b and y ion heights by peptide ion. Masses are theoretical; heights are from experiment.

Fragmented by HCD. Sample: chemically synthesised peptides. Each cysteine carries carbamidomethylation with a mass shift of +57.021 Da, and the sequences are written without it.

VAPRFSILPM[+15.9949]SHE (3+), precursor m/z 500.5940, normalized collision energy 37
148.060 = 10 (y1)
171.113 = 43 (b2)
268.166 = 8 (b3)
285.119 = 74 (y2)
286.171 = 2 (b5²⁺)
308.623 = 38 (y5²⁺)
329.687 = 3 (b6²⁺)
365.165 = 2 (y6²⁺)
372.151 = 60 (y3)
424.267 = 5 (b4)
519.187 = 15 (y4)
571.335 = 4 (b5)
616.240 = 100 (y5)
658.367 = 50 (b6)
665.335 = 26 (y11²⁺)
700.853 = 5 (y12²⁺)
729.324 = 6 (y6)
771.451 = 68 (b7)
884.535 = 8 (b8)

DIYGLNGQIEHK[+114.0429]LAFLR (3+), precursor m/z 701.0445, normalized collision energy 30
175.119 = 23 (y1)
229.118 = 77 (b2)
288.203 = 9 (y2)
392.182 = 14 (b3)
435.271 = 14 (y3)
449.203 = 39 (b4)
499.798 = 9 (y7²⁺)
506.309 = 27 (y4)
562.287 = 4 (b5)
564.320 = 4 (y8²⁺)
619.393 = 21 (y5)
620.862 = 11 (y9²⁺)
684.891 = 8 (y10²⁺)
713.402 = 100 (y11²⁺)
770.423 = 26 (y12²⁺)
826.965 = 10 (y13²⁺)
855.476 = 35 (y14²⁺)
861.531 = 18 (y6)
937.008 = 28 (y15²⁺)
998.589 = 28 (y7)
1127.632 = 26 (y8)
1240.716 = 8 (y9)

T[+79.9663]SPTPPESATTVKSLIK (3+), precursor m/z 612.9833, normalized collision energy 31
147.113 = 12 (y1)
187.144 = 2 (y3²⁺)
260.197 = 5 (y2)
588.408 = 6 (y5)
637.372 = 12 (y12²⁺)
685.898 = 100 (y13²⁺)
687.476 = 6 (y6)
736.422 = 15 (y14²⁺)
784.948 = 3 (y15²⁺)
788.524 = 7 (y7)
828.464 = 5 (y16²⁺)
889.572 = 7 (y8)
1273.736 = 8 (y12)
1370.789 = 4 (y13)

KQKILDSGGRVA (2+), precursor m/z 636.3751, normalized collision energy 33
257.161 = 26 (b2)
385.256 = 20 (b3)
459.267 = 12 (y5)
498.340 = 17 (b4)
508.298 = 35 (y10²⁺)
546.299 = 76 (y6)
572.328 = 18 (y11²⁺)
591.851 = 11 (b11²⁺)
611.424 = 9 (b5)
661.326 = 53 (y7)
726.451 = 18 (b6)
774.410 = 100 (y8)
887.495 = 94 (y9)
1015.589 = 95 (y10)
1143.648 = 31 (y11)

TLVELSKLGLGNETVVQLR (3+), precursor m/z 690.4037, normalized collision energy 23
175.119 = 2 (y1)
215.139 = 56 (b2)
288.203 = 3 (y2)
314.207 = 18 (b3)
358.227 = 2 (y6²⁺)
416.262 = 8 (y3)
443.250 = 12 (b4)
479.769 = 3 (y8²⁺)
508.280 = 2 (y9²⁺)
515.330 = 20 (y4)
556.334 = 10 (b5)
564.822 = 2 (y10²⁺)
613.361 = 6 (b12²⁺)
614.398 = 13 (y5)
643.366 = 3 (b6)
649.875 = 3 (y12²⁺)
677.882 = 9 (b13²⁺)
713.922 = 10 (y13²⁺)
715.446 = 20 (y6)
728.406 = 4 (b14²⁺)
757.438 = 32 (y14²⁺)
771.461 = 2 (b7)
813.981 = 35 (y15²⁺)
844.489 = 6 (y7)
878.502 = 69 (y16²⁺)
884.545 = 4 (b8)
928.036 = 100 (y17²⁺)
941.567 = 3 (b9)
958.532 = 2 (y8)
1015.553 = 7 (y9)
1054.651 = 4 (b10)
1185.659 = 2 (y11)

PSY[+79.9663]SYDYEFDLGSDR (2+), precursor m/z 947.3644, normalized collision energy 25
175.119 = 52 (y1)
185.092 = 16 (b2)
428.122 = 53 (b3)
434.199 = 79 (y4)
515.154 = 59 (b4)
547.283 = 100 (y5)
662.310 = 26 (y6)
678.217 = 18 (b5)
793.244 = 93 (b6)
809.379 = 82 (y7)
1085.350 = 21 (b8)
1101.485 = 86 (y9)
1216.512 = 100 (y10)
1347.445 = 27 (b10)
1466.607 = 29 (y12)

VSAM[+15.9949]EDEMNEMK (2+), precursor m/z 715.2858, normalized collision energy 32
147.113 = 22 (y1)
187.108 = 23 (b2)
258.145 = 19 (b3)
278.153 = 35 (y2)
405.180 = 10 (b4)
407.196 = 10 (y3)
521.239 = 32 (y4)
586.717 = 23 (y9²⁺)
622.236 = 9 (y10²⁺)
652.279 = 24 (y5)
781.322 = 34 (y6)
896.349 = 61 (y7)
1023.376 = 7 (b9)
1025.391 = 100 (y8)
1172.427 = 38 (y9)
1243.464 = 25 (y10)
1330.496 = 25 (y11)

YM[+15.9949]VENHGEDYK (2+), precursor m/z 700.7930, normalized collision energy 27
147.113 = 17 (y1)
310.176 = 100 (y2)
311.106 = 38 (b2)
410.174 = 13 (b3)
425.203 = 9 (y3)
496.209 = 1 (y8²⁺)
539.217 = 6 (b4)
545.744 = 15 (y9²⁺)
554.246 = 3 (y4)
611.267 = 18 (y5)
619.261 = 23 (y10²⁺)
627.740 = 1 (b10²⁺)
653.260 = 3 (b5)
748.326 = 14 (y6)
790.319 = 8 (b6)
847.340 = 2 (b7)
862.369 = 20 (y7)
976.383 = 6 (b8)
991.412 = 26 (y8)
1090.480 = 58 (y9)
1091.410 = 67 (b9)
1237.515 = 3 (y10)
1254.473 = 11 (b10)

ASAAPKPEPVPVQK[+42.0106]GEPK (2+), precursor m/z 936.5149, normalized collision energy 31
230.114 = 9 (b3)
244.166 = 61 (y2)
301.151 = 9 (b4)
430.230 = 10 (y4)
600.335 = 11 (y5)
673.869 = 32 (y12²⁺)
728.394 = 9 (y6)
786.443 = 69 (y14²⁺)
924.515 = 58 (y8)
948.515 = 33 (b10)
1120.636 = 44 (y10)
1144.636 = 8 (b12)
1346.731 = 100 (y12)
1571.879 = 29 (y14)
1628.864 = 30 (b16)